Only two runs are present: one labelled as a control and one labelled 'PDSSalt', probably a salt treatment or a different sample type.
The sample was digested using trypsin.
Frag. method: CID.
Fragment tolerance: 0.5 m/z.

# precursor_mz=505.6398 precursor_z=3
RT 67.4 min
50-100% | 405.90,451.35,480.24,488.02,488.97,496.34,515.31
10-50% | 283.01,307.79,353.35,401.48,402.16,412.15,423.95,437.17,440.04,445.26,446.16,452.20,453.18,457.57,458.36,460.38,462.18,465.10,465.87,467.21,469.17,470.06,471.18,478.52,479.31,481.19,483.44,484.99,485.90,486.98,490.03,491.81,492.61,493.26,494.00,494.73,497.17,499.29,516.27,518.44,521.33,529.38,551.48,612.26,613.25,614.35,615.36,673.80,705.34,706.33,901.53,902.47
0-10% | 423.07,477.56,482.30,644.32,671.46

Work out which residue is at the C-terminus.
Arginine, i.e. R.

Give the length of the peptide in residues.
The peptide is 16 residues long.

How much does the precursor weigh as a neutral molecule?
Evaluating 3 × (m/z − 1.00728) gives 1513.898 Da.

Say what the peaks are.
458.36 -> y4; 515.31 -> y5; 614.35 -> y6; 405.90 -> y8 2+; 470.06 -> y10 2+; 518.44 -> y11 2+; 673.80 -> y14 2+; 480.24 -> b5; 705.34 -> b8; 353.35 -> b8 2+; 901.53 -> b10; 451.35 -> b10 2+; 529.38 -> b12 2+; 481.19 -> b5 isotope; 516.27 -> y5 isotope; 615.36 -> y6 isotope; 706.33 -> b8 isotope; 902.47 -> b10 isotope

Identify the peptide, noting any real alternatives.
APPTIPGAPVVGGLLR
Conf.: confident

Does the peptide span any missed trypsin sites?
No, none.